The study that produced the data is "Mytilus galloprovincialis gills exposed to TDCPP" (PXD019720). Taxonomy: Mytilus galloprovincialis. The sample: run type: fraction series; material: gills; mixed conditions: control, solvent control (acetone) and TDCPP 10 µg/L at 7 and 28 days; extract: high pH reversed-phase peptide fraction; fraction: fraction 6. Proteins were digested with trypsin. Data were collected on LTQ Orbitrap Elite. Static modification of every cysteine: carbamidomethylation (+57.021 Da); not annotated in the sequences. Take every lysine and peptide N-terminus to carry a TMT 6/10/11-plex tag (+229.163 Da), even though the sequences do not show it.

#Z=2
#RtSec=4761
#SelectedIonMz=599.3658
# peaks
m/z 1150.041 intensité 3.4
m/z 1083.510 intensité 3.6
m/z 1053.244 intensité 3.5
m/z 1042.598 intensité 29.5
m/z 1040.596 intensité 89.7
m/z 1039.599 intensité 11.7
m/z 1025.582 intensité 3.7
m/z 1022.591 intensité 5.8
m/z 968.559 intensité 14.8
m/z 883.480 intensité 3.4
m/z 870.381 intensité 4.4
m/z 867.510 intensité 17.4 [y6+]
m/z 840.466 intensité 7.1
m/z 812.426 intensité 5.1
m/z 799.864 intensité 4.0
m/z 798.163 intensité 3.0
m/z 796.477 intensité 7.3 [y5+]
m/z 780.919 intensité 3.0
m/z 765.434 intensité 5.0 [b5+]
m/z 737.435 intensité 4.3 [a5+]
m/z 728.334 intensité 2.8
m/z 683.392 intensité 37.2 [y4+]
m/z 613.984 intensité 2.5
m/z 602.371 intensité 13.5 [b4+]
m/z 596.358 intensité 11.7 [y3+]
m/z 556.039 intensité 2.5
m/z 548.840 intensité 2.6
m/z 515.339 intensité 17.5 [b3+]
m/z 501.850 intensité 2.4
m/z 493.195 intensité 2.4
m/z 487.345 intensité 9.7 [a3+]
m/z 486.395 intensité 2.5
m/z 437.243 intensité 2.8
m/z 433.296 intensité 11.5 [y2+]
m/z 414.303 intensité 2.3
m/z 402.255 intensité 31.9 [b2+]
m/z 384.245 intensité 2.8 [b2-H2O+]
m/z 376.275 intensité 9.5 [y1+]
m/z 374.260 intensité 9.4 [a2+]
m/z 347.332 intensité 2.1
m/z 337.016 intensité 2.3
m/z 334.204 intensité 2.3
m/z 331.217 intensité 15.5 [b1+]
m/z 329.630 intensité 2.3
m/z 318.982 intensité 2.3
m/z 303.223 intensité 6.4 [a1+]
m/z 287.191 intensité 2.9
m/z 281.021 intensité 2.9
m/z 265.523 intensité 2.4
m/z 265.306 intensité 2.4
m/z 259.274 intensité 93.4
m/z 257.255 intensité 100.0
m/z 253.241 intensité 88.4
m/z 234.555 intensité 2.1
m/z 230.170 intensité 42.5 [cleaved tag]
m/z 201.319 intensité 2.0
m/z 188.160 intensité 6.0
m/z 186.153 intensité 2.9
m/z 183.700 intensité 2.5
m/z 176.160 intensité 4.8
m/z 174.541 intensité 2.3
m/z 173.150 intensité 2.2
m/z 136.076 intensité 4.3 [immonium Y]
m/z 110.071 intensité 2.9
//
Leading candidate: TAISYGK - 99%
Calculated mass: 1196.7171 Da; Mass error: -0.0 ppm; Backbone bonds with an ion: 6 of 6; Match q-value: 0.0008; Order not shown by the fragments: none